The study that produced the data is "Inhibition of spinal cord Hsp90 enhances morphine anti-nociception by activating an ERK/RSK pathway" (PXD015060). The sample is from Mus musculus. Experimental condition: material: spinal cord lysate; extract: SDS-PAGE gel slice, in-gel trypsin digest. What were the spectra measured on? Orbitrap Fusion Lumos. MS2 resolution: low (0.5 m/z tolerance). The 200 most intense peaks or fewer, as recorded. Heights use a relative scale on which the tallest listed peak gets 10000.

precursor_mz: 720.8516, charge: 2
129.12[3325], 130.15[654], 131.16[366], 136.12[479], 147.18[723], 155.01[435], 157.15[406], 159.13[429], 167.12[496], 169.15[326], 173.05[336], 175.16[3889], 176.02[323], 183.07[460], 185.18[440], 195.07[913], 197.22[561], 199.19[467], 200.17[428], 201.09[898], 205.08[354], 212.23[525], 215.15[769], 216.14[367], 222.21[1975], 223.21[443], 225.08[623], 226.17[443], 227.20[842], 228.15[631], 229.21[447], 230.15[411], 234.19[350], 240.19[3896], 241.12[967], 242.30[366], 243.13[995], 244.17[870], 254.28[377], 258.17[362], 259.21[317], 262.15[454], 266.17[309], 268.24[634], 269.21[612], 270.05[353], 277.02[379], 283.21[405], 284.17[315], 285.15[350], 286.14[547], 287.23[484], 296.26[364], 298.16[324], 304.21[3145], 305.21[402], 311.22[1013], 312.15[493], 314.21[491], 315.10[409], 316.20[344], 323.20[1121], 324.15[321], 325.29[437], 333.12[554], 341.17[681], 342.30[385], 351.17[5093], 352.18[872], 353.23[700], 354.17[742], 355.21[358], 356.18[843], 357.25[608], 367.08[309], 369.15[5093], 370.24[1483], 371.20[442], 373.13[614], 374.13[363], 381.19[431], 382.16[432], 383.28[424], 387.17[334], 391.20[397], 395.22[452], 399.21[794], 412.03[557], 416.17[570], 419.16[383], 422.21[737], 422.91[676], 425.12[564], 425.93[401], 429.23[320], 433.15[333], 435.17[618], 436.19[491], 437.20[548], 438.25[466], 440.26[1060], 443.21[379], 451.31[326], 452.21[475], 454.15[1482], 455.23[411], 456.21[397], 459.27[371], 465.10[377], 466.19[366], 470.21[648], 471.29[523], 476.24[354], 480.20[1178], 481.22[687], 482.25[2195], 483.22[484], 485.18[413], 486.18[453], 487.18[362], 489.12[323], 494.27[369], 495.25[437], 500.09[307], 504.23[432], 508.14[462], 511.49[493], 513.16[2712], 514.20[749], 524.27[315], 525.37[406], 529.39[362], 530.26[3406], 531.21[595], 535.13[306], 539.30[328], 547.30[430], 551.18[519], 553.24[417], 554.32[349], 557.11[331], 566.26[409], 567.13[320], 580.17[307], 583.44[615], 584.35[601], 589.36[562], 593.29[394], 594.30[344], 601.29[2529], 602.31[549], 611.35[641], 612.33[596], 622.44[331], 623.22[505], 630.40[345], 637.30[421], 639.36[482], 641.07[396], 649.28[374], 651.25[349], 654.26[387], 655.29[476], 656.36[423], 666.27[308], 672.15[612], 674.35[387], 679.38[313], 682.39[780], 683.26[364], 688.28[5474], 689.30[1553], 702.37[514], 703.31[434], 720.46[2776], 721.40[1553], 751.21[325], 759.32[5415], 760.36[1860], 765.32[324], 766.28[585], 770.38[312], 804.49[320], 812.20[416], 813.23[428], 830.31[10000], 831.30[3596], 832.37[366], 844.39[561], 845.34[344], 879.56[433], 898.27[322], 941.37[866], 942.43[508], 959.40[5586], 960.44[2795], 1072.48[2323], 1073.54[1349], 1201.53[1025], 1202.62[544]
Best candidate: [Ammonia-loss]-QKELEAASAPEER - 0.99
Chemical formula: C60H97N17O24; Precursor error: -0.4 ppm; Intensity explained: 50%; Backbone bonds with an ion: 11 of 12; Protein match: Eukaryotic translation initiation factor 4 gamma 3 (Eif4g3, Q80XI3); Observed mass: 1439.689 Da
Assigned peaks:
  175.16 y1
  222.21 b2-18
  240.19 b2
  304.21 y2
  341.17 a3
  351.17 b3-18
  369.15 b3
  370.24 b3 isotope
  433.15 y3
  454.15 a4
  480.20 y9^2+
  482.25 b4
  483.22 b4 isotope
  513.16 y4-17
  514.20 y4-17 isotope
  530.26 y4
  531.21 y4 isotope
  593.29 b5-18
  601.29 y5
  602.31 y5 isotope
  611.35 b5
  682.39 b6
  683.26 b6 isotope
  688.28 y6
  689.30 y6 isotope
  759.32 y7
  760.36 y7 isotope
  830.31 y8
  831.30 y8 isotope
  941.37 y9-18
  959.40 y9
  960.44 y9 isotope
  1072.48 y10
  1073.54 y10 isotope
  1201.53 y11
  1202.62 y11 isotope